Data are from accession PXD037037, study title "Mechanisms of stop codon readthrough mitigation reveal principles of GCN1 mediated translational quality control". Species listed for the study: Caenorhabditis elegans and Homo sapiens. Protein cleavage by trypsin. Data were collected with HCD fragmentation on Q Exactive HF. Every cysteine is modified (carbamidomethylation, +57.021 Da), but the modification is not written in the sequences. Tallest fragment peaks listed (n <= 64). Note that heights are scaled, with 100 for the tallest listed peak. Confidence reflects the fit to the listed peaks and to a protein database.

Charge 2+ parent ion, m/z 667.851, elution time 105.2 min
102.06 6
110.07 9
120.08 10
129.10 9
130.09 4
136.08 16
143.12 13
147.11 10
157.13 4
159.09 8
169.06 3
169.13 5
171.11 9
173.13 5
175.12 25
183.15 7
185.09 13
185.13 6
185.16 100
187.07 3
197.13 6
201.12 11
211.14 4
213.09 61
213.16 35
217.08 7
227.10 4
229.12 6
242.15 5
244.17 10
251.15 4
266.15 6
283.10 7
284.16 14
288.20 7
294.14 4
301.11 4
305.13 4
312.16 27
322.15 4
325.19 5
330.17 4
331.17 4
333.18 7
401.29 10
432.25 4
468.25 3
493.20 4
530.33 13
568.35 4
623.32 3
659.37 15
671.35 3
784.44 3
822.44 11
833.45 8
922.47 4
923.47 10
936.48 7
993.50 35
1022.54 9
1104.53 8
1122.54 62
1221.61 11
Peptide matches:
1. IVEGNYEELLR [near certain, 99%]
Mods: none
Molecular formula: C59H95N15O20
Monoisotopic mass: 1333.6878 Da
Intensity explained: 53%
Bond coverage: 10 of 10
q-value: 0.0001
Protein: Phosphatidate cytidylyltransferase, mitochondrial (Y71F9B.2, Q9N4G7)
Taxon: Caenorhabditis elegans
Order not shown by the fragments: none
Fragment annotation: 175.12: y1, 288.20: y2, 401.29: y3, 530.33: y4, 659.37: y5, 822.44: y6, 936.48: y7, 993.50: y8, 1122.54: y9, 1221.61: y10, 213.16: b2, 1104.53: y9-H2O, 185.16: a2, 169.06: int(EG-H2O), 187.07: int(EG), 201.12: int(VE-CO), 229.12: int(VE), 283.10: int(EGN-H2O), 301.11: int(EGN), 102.06: imm E, 136.08: imm Y